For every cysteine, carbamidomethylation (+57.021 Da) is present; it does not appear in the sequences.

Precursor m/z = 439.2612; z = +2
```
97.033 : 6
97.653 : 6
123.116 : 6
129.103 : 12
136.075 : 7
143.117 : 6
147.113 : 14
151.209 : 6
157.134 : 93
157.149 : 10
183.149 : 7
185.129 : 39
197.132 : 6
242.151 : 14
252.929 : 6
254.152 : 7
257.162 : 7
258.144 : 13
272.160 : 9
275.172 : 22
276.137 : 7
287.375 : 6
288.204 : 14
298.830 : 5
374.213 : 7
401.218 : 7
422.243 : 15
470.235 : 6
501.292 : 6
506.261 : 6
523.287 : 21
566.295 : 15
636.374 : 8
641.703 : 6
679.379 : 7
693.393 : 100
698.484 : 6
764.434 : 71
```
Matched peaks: 129.103 y(1)-H2O; 147.113 y(1); 157.134 a(2); 185.129 b(2); 242.151 b(3); 254.152 internal GLT-H2O; 257.162 y(2)-H2O; 258.144 y(2)-NH3; 272.160 internal GLT; 275.172 y(2); 276.137 internal FQ; 422.243 y(3); 506.261 y(4)-NH3; 523.287 y(4); 636.374 y(5); 693.393 y(6); 764.434 y(7)
Suggested sequence: LAGLTFQK, probability 99%
Mods: none
Molecular formula: C41H68N10O11
Error: +1.1 ppm
Intensity explained: 75%
Backbone bonds with an ion: 7 of 7
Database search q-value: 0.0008
From protein: NTF2-related export protein (BV898_18354, A0A9X6RNE0)
Position in protein: 61-68
Protein's organism: Hypsibius exemplaris
Observed mass: 876.508 Da
Order not shown by the fragments: none

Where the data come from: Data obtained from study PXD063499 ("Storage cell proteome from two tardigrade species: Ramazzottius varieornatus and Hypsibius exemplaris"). Organisms in this study: Ramazzottius varieornatus and Hypsibius exemplaris. Experimental condition: material: storage cells; treatment: starved 48 h. Proteins were digested with trypsin. Instrument = Orbitrap Exploris 480; fragmentation = HCD.